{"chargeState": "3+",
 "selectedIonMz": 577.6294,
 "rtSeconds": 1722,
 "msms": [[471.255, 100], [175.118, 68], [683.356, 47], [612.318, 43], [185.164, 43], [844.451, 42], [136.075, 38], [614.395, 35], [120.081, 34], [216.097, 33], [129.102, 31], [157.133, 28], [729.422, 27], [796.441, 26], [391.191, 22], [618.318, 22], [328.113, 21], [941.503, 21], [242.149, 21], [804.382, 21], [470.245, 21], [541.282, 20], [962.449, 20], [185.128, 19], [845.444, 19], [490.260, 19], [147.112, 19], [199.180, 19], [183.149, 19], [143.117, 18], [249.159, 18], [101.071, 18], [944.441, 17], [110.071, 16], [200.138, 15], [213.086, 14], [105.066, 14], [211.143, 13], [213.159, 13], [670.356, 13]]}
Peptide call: SQVM[+15.9949]TPFQIAAAGTHR (prob. 90%)
Molecular formula: C74H119N23O23S; Bonds covered: 7 of 15; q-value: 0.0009; Observed mass: 1729.866 Da; Residues the ladder does not order: S1-Q2, V3-Q8, G13-H15
Identified fragments: 175.118 is y1; 470.245 is y4; 541.282 is y5; 612.318 is y6; 683.356 is y7; 796.441 is y8; 216.097 is b2; 101.071 is Imm-Q; 110.071 is Imm-H; 120.081 is Imm-F

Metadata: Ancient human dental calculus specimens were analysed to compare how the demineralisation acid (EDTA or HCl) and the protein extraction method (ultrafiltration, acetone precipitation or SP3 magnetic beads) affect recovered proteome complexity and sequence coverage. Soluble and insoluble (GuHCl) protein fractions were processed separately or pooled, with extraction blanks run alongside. Recorded for this sample: organism: Homo sapiens; material: ancient dental calculus; protein fraction: insoluble (GuHCl). Proteins were digested with trypsin.